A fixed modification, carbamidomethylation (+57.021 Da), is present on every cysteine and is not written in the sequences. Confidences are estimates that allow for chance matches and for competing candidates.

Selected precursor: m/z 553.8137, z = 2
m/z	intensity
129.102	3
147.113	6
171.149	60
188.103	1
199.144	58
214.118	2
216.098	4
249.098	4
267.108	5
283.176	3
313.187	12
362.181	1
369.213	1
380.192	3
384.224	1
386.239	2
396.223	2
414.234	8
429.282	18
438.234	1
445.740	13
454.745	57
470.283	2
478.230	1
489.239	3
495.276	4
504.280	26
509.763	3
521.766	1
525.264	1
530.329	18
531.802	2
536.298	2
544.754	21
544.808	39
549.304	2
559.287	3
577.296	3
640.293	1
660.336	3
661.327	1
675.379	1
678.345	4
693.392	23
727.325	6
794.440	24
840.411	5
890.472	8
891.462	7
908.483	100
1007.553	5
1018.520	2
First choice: VVNTYTPGKK
Assignment confidence: 99%
Calculated monoisotopic mass: 1105.6132 Da
Mass error: -0.3 ppm
Stretches of unproven order: P7-K9
Marked peaks: {"147.113": "y1", "429.282": "y4", "530.329": "y5", "693.392": "y6", "794.440": "y7", "908.483": "y8", "454.745": "y8(2+)", "1007.553": "y9", "504.280": "y9(2+)", "199.144": "b2", "313.187": "b3", "414.234": "b4", "577.296": "b5", "678.345": "b6", "129.102": "y1-18", "675.379": "y6-18", "890.472": "y8-18", "891.462": "y8-17", "445.740": "y8-18(2+)", "495.276": "y9-18(2+)", "396.223": "b4-18", "559.287": "b5-18", "660.336": "b6-18", "171.149": "a2", "386.239": "a4", "549.304": "a5", "544.808": "p-18(2+)", "188.103": "int NT-28", "214.118": "int VN", "216.098": "int NT", "283.176": "int PGK", "384.224": "int TPGK", "478.230": "int VNTY"}

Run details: The sample: run type: standard. Fragmentation was done with HCD. Source: synthetic peptides.